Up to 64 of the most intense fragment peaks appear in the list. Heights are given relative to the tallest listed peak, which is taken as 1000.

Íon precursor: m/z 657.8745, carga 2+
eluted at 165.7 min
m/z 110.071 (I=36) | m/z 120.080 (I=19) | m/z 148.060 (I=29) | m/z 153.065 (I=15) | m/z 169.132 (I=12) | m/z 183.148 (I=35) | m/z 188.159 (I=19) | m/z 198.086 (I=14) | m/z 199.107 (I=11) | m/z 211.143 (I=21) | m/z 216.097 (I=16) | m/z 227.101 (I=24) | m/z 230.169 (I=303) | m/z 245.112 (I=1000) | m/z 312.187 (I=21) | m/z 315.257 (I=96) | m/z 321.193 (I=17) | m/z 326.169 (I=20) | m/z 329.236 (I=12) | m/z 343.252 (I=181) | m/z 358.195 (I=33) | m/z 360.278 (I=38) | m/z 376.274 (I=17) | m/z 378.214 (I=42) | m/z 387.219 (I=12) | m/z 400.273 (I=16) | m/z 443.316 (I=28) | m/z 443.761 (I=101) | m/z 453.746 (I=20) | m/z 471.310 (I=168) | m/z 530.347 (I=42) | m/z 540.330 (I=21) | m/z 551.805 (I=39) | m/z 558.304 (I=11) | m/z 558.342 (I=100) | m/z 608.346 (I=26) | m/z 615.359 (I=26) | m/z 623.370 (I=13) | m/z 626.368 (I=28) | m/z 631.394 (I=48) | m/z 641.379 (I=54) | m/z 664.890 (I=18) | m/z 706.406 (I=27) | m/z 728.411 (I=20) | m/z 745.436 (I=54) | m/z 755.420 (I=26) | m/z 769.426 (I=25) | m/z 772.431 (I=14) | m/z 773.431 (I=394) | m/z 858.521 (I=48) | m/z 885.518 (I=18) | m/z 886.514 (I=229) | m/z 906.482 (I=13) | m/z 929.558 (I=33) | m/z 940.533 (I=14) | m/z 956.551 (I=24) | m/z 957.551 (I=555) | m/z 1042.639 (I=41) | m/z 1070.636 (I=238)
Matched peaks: 148.060 y1 +E; 245.112 y2 +P; 358.195 y3 +L; 343.252 b1 +(tmt)-L; 471.310 b2 +Q; 558.342 b3 +S; 773.431 b5 +TN; 886.514 b6 +L; 957.551 b7 +A; 1070.636 b8 +L; 227.101 y2-H2O; 540.330 b3-H2O; 641.379 b4-H2O; 755.420 b5-H2O; 940.533 b7-NH3; 315.257 a1; 443.316 a2; 530.347 a3; 745.436 a5; 858.521 a6; 929.558 a7; 1042.639 a8; 183.148 internal LP-CO; 198.086 internal QS-H2O; 211.143 internal LP; 216.097 internal QS; 230.169 whole tag
Candidates: {"(tmt)-LQSTNLALPE": "99%"}
Elemental formula: C55[13C]4H100N13[15N]O19 | Error: -3.7 ppm | Intensity explained: 83% | Protein match: BAG family molecular chaperone regulator 1 (Bag1, B0K019) | Species: Rattus norvegicus

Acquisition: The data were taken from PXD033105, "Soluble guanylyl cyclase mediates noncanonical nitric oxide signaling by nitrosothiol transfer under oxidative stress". Organisms in this study: Mus musculus and Rattus norvegicus. Enzymatic digestion was performed using trypsin. Analysis was carried out on Q Exactive HF.